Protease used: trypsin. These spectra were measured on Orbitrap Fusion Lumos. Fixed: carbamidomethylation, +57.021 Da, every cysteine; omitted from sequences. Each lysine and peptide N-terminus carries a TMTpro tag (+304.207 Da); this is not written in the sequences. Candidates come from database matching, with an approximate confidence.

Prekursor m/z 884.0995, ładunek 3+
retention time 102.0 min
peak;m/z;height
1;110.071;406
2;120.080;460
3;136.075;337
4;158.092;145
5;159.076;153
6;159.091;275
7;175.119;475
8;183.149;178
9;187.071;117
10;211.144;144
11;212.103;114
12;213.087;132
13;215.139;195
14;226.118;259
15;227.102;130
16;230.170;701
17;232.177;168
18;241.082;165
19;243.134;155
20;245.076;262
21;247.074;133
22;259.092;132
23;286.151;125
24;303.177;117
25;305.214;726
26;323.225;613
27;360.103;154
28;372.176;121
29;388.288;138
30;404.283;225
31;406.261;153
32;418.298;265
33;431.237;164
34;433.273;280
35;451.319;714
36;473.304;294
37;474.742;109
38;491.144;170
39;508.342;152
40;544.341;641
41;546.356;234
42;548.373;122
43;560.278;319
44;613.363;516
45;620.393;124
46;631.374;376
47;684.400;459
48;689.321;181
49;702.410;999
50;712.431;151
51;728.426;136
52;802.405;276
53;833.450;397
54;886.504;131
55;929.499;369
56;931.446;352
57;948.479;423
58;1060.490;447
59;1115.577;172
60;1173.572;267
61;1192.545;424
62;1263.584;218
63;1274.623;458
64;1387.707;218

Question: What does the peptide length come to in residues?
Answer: Residue count: 21.

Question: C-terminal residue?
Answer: The residue is arginine (R).

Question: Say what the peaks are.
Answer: 702.410: b5, 305.214: tag ion, 544.341: b3, 613.363: b4-H2O, 175.119: y1, 684.400: b5-H2O, 1274.623: y10, 1060.490: y8, 1192.545: b9, 948.479: b7, 833.450: b6, 631.374: b4, 931.446: y7, 560.278: y4, 473.304: b2, 802.405: y6, 1173.572: y9, 245.076: internal DE, 1263.584: b10, 1387.707: y11, 215.139: internal LT, 689.321: y5, 491.144: internal MDED, 241.082: internal EE-H2O, 431.237: y3, 243.134: internal LE, 360.103: internal DED, 159.076: internal AS, 158.092: y1-NH3, 247.074: internal MD, 259.092: internal EE, 286.151: y2-NH3, 372.176: internal LEE, 187.071: internal DA, 303.177: y2

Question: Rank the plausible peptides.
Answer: {"PAASAMDEDALTLEELEEQQR": "99%"}